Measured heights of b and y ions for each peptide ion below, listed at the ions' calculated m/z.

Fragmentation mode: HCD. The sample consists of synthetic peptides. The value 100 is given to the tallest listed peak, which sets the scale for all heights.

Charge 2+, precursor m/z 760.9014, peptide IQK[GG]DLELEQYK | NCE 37
(147.1128, 63) <y1>
(242.1499, 47) <b2>
(310.1761, 100) <y2>
(438.2347, 48) <y3>
(484.2878, 38) <b3>
(519.2611, 11) <y8^2+>
(567.2773, 68) <y4>
(640.3301, 10) <y9^2+>
(680.3614, 79) <y5>
(809.4039, 68) <y6>
(841.4414, 17) <b6>
(922.4880, 66) <y7>
(1037.5150, 87) <y8>
(1279.6528, 47) <y9>

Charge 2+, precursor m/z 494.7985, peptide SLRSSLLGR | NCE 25
(175.1190, 82) <y1>
(201.1234, 43) <b2>
(232.1404, 20) <y2>
(345.2245, 14) <y3>
(357.2245, 44) <b3>
(394.7405, 21) <y7^2+>
(444.2565, 12) <b4>
(451.2825, 12) <y8^2+>
(545.3406, 23) <y5>
(632.3726, 100) <y6>
(644.3726, 49) <b6>
(757.4567, 88) <b7>
(814.4781, 79) <b8>

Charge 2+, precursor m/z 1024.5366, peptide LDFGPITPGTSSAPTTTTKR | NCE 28
(175.1190, 6) <y1>
(530.2609, 6) <b5>
(643.3450, 11) <b6>
(652.8439, 11) <y13^2+>
(703.3677, 11) <y14^2+>
(744.3926, 20) <b7>
(804.4574, 11) <y7>
(808.4361, 20) <y16^2+>
(836.9468, 17) <y17^2+>
(875.4945, 3) <y8>
(910.4811, 29) <y18^2+>
(962.5266, 6) <y9>
(1049.5586, 9) <y10>
(1207.6277, 6) <y12>
(1304.6804, 100) <y13>
(1405.7281, 20) <y14>

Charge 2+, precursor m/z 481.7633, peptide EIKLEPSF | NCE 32
(166.0863, 100) <y1>
(243.1339, 6) <b2>
(253.1183, 34) <y2>
(350.1711, 30) <y3>
(371.2289, 16) <b3>
(399.2238, 5) <b7^2+>
(484.3130, 10) <b4>
(613.3555, 20) <b5>
(720.3926, 16) <y6>
(797.4404, 6) <b7>
(833.4767, 2) <y7>

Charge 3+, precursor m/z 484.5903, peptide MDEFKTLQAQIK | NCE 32
(147.1128, 48) <y1>
(230.1499, 1) <y4^2+>
(247.0747, 47) <b2>
(260.1969, 39) <y2>
(294.1792, 1) <y5^2+>
(376.1173, 11) <b3>
(388.2554, 14) <y3>
(459.2926, 53) <y4>
(465.2926, 41) <y8^2+>
(523.1857, 3) <b4>
(538.8268, 40) <y9^2+>
(587.3511, 41) <y5>
(603.3481, 16) <y10^2+>
(651.2807, 1) <b5>
(660.8615, 95) <y11^2+>
(700.4352, 47) <y6>
(752.3284, 4) <b6>
(801.4828, 100) <y7>
(929.5778, 25) <y8>
(1076.6462, 6) <y9>

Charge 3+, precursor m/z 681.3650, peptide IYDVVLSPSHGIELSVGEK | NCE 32
(147.1128, 13) <y1>
(276.1554, 6) <y2>
(277.1547, 42) <b2>
(333.1768, 31) <y3>
(392.1816, 93) <b3>
(432.2453, 12) <y4>
(491.2500, 20) <b4>
(519.2773, 15) <y5>
(534.7878, 35) <y10^2+>
(578.3038, 16) <y11^2+>
(590.3184, 8) <b5>
(626.8303, 100) <y12^2+>
(632.3614, 12) <y6>
(670.3463, 93) <y13^2+>
(726.8883, 53) <y14^2+>
(761.4039, 17) <y7>
(762.4089, 6) <b14^2+>
(776.4225, 65) <y15^2+>
(825.9567, 27) <y16^2+>
(874.4880, 13) <y8>
(883.4702, 61) <y17^2+>
(883.9698, 52) <b17^2+>
(931.5095, 37) <y9>
(965.0018, 19) <y18^2+>
(1068.5684, 13) <y10>
(1155.6005, 11) <y11>
(1252.6532, 53) <y12>
(1339.6852, 28) <y13>
(1410.7263, 1) <b13>
(1452.7693, 12) <y14>
(1551.8376, 2) <y15>

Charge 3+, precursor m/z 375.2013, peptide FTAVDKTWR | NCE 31
(175.1190, 19) <y1>
(249.1234, 6) <b2>
(295.6741, 10) <y4^2+>
(353.1876, 19) <y5^2+>
(361.1983, 17) <y2>
(402.7218, 21) <y6^2+>
(438.2403, 21) <y7^2+>
(462.2459, 50) <y3>
(488.7642, 7) <y8^2+>
(590.3409, 57) <y4>
(705.3679, 100) <y5>
(804.4363, 33) <y6>
(875.4734, 4) <y7>

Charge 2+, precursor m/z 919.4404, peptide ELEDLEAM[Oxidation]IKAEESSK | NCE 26
(147.1128, 20) <y1>
(234.1448, 20) <y2>
(243.1339, 20) <b2>
(321.1768, 50) <y3>
(372.1765, 15) <b3>
(450.2195, 35) <y4>
(487.2035, 50) <b4>
(555.2790, 10) <y10^2+>
(579.2620, 20) <y5>
(600.2875, 35) <b5>
(619.8003, 10) <y11^2+>
(650.2991, 65) <y6>
(676.3423, 60) <y12^2+>
(729.3301, 30) <b6>
(733.8558, 45) <y13^2+>
(778.3941, 60) <y7>
(798.3771, 70) <y14^2+>
(800.3672, 20) <b7>
(854.9191, 20) <y15^2+>
(891.4782, 45) <y8>
(947.4026, 25) <b8>
(1038.5135, 40) <y9>
(1060.4867, 15) <b9>
(1109.5507, 100) <y10>
(1238.5933, 70) <y11>
(1259.6188, 10) <b11>
(1351.6774, 20) <y12>
(1388.6614, 10) <b12>